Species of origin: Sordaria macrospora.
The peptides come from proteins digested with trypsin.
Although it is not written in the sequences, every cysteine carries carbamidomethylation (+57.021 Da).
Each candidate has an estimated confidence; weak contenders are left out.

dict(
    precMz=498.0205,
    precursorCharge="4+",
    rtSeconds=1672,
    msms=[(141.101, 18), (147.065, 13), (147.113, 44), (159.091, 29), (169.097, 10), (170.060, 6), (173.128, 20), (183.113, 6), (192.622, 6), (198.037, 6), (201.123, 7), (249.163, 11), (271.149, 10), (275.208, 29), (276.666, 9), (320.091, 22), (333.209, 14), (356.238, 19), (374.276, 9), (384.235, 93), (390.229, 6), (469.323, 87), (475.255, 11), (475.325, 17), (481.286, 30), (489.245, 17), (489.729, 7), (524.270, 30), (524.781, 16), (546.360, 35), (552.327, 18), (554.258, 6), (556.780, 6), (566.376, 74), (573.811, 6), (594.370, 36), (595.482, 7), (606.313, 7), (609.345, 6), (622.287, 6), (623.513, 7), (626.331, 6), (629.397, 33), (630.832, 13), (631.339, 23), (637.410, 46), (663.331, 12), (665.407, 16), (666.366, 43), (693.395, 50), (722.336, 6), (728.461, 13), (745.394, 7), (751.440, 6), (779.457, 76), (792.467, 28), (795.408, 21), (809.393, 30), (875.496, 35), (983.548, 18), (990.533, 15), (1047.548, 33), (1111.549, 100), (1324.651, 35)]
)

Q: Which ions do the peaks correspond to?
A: 141.10 (internal PA-CO) | 147.11 (y1) | 169.10 (internal PA) | 173.13 (internal TV-CO) | 183.11 (internal TV-H2O) | 192.62 (b3^2) | 201.12 (internal TV) | 249.16 (b4^2) | 271.15 (internal NR) | 275.21 (y2) | 320.09 (internal GDM[Oxidation]) | 333.21 (b6^2) | 356.24 (a3) | 374.28 (y3) | 384.24 (b3) | 390.23 (b8^2) | 475.33 (y4) | 481.29 (internal NRLP) | 546.36 (y5) | 566.38 (a5) | 594.37 (b5) | 629.40 (y6-CH4SO) | 665.41 (b6) | 693.40 (y6) | 728.46 (y7-CH4SO) | 779.46 (b8) | 792.47 (y7) | 875.50 (y8-CH4SO) | 990.53 (y9-CH4SO) | 1047.55 (y10-CH4SO) | 1111.55 (y10) | 1324.65 (y13)

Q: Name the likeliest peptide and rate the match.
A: LNRLPAGGVGDM[Oxidation]VM[Oxidation]ATVKK
Assignment confidence: very strong, 99%
Lower-ranked matches: n/a